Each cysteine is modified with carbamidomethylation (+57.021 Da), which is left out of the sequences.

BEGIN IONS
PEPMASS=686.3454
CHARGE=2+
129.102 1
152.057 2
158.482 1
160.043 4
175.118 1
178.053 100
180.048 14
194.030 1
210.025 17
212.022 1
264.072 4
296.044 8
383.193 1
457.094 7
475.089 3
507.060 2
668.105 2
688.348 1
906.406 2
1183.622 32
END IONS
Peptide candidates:
1. GMPGEVLQHFTR	high, 90%
Molecular formula: C60H94N18O17S
Precursor mass error: -0.2 ppm
Intensity explained: 17%
Backbone bonds with an ion: 3 of 11
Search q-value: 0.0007
Protein's organism: Escherichia coli
Observed mass: 1370.676 Da
Order not fixed by the main ion series: G1-M2, P3-L7, Q8-T11
Ions assigned:
y10	1183.622
y5	688.348
y1	175.118

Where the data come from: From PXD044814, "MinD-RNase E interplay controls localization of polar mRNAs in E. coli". This one is from Escherichia coli. Enzyme: trypsin. Measured on Q Exactive Plus. Multiply charged fragments may be listed at their singly charged m/z, since the data were charge-deconvoluted.